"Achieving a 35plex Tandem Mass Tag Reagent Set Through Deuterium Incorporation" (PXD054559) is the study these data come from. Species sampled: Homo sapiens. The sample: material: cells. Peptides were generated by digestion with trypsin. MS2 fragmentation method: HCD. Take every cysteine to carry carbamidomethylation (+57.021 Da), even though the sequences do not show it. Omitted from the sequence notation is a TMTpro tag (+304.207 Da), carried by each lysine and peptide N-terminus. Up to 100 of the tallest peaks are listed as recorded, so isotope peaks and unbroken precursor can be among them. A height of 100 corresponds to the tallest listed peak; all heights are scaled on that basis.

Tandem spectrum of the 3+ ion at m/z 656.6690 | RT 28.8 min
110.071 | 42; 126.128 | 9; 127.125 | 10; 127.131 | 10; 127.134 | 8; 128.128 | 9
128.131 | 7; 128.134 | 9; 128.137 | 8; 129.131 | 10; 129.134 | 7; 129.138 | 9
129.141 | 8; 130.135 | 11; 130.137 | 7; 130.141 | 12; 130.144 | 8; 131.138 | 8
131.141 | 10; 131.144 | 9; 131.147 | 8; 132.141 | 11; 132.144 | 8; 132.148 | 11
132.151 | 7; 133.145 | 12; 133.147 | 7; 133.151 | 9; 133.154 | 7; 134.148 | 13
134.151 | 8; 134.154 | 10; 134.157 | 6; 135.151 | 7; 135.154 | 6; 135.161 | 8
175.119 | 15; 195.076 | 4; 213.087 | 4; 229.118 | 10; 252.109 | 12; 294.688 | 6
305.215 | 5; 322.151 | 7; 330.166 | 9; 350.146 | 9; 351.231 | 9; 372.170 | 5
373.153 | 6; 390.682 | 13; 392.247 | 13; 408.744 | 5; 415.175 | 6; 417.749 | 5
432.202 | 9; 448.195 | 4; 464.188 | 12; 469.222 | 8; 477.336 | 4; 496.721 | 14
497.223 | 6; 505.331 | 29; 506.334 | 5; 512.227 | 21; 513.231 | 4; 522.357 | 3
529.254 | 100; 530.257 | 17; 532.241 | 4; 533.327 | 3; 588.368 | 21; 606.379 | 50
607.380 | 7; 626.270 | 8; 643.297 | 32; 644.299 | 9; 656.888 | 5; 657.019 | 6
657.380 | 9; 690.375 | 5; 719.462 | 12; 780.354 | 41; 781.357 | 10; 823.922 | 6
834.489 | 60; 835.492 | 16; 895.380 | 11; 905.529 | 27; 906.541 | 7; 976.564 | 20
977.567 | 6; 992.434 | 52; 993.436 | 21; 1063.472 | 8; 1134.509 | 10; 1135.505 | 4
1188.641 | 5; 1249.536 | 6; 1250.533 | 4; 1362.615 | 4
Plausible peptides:
* SLTLDAAPDHNPPCR (secure)
Modifications: only the fixed ones
Calculated monoisotopic mass: 1966.9855 Da
Observed mass: 1966.985 Da
Residues the ladder does not order: P13-C14
Matched peaks:
110.071: immonium H
126.128: reporter ion
127.125: reporter ion
127.131: reporter ion
127.134: reporter ion
128.128: reporter ion
128.131: reporter ion
128.134: reporter ion
128.137: reporter ion
129.131: reporter ion
129.134: reporter ion
129.138: reporter ion
129.141: reporter ion
130.135: reporter ion
130.137: reporter ion
130.141: reporter ion
130.144: reporter ion
131.138: reporter ion
131.141: reporter ion
131.144: reporter ion
131.147: reporter ion
132.141: reporter ion
132.144: reporter ion
132.148: reporter ion
132.151: reporter ion
133.145: reporter ion
133.147: reporter ion
133.151: reporter ion
133.154: reporter ion
134.148: reporter ion
134.151: reporter ion
134.154: reporter ion
134.157: reporter ion
135.151: reporter ion
135.154: reporter ion
135.161: reporter ion
175.119: y1
213.087: internal PD
229.118: internal LD
252.109: internal HN
305.215: tag ion
322.151: y5++
330.166: internal TLD
350.146: internal PDH
390.682: y6++
392.247: b1
415.175: y3-NH3
432.202: y3
448.195: y7++
464.188: internal PDHN
477.336: a2
496.721: y8++
497.223: y8++ 13C
505.331: b2
506.334: b2 13C
512.227: y4-NH3
513.231: y4-NH3 13C
529.254: y4
530.257: y4 13C
532.241: y9++
588.368: b3-H2O
606.379: b3
607.380: b3 13C
626.270: y5-NH3
643.297: y5
644.299: y5 13C
719.462: b4
780.354: y6
781.357: y6 13C
834.489: b5
835.492: b5 13C
895.380: y7
905.529: b6
976.564: b7
977.567: b7 13C
992.434: y8
993.436: y8 13C
1063.472: y9
1134.509: y10
1135.505: y10 13C
1188.641: b9
1249.536: y11
1250.533: y11 13C
1362.615: y12